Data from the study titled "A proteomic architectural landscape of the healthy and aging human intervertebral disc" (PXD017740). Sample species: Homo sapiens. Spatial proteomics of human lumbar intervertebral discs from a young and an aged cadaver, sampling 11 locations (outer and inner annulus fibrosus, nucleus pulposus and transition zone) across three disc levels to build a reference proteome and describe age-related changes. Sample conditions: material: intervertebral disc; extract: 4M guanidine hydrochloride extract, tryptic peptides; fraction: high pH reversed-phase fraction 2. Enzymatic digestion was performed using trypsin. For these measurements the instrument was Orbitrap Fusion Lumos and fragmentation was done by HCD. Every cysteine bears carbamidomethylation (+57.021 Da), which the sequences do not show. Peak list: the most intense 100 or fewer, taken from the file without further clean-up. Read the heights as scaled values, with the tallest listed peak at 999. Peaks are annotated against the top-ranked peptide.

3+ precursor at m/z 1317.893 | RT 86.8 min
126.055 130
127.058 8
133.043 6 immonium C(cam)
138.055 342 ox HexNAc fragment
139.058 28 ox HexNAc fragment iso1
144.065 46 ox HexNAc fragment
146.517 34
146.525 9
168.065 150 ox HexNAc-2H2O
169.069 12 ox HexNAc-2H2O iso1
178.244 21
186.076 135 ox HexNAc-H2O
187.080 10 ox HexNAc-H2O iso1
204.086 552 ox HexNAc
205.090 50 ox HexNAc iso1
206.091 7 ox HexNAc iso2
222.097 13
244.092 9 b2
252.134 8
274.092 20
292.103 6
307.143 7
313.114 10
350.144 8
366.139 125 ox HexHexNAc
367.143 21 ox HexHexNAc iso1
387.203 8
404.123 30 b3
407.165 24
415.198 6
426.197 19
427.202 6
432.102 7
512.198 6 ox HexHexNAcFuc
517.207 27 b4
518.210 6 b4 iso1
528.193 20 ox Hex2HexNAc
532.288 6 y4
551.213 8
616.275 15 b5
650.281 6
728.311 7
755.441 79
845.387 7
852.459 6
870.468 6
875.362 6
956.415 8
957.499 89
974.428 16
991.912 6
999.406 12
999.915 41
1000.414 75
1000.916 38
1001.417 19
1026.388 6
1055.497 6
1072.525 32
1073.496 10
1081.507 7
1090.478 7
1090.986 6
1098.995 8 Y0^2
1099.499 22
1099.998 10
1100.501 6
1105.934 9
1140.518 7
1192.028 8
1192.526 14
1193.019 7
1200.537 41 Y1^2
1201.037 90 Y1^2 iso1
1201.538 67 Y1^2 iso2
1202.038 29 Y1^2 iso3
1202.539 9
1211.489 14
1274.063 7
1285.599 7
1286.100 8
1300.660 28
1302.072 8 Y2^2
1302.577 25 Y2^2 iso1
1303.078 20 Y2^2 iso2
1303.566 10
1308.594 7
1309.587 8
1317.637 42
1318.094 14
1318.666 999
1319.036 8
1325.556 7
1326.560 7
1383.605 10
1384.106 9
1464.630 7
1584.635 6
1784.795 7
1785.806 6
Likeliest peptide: DQCIVDDITYNVNDTFHK plus an N-glycan near 1753 Da; its composition is open, taking the precursor as the M+2 isotope peak - 90%
Observed mass: 3950.657 Da